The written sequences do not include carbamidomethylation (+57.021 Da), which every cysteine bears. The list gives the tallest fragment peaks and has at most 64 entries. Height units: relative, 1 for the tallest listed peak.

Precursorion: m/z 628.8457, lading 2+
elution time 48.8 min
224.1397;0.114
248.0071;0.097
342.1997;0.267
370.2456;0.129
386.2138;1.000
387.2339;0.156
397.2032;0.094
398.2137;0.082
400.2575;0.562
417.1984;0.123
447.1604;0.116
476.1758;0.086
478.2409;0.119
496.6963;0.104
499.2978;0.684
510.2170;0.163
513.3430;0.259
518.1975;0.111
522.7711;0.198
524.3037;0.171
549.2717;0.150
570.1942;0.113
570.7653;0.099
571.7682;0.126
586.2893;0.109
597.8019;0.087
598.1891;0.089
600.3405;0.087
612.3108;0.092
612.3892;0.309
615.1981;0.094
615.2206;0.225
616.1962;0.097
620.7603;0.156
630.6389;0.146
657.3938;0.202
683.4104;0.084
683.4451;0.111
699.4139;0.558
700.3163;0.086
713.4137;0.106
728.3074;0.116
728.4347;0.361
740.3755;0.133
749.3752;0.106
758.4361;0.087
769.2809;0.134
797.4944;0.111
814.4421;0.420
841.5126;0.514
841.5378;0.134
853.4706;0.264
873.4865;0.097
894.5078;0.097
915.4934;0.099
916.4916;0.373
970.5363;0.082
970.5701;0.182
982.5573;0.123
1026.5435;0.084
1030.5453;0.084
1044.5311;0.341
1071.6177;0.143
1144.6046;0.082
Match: IVETDSIIPGGR (secure)
Mods: none
Molecular formula: C54H93N15O19
Calculated monoisotopic mass: 1255.6772 Da
Mass error: -0.3 ppm
Bonds covered: 6 of 11
Protein match: Polyphosphate kinase (ppk, A0A1M5IBI1)
Location: 280-291
Species: Flavobacterium johnsoniae
Measured neutral mass: 1255.677 Da
Order taken from the database: I1-V2, S6-I7, P9-R12
Fragment matches:
mz,ion
342.1997,b3
386.2138,y4
417.1984,int. TDSI
499.2978,y5
522.7711,y10++
699.4139,y7
740.3755,b7-H2O
814.4421,y8
853.4706,b8-H2O
915.4934,y9
1044.5311,y10

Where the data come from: Taxon: Flavobacterium johnsoniae. Outer membrane or OMV proteins digested by FASP with trypsin; nanoLC (C18 Aurora 25 cm, 60 min gradient) on timsTOF Pro with DDA-PASEF. Sample details: medium: CYE medium. Digested with trypsin. Acquisition instrument: timsTOF Pro.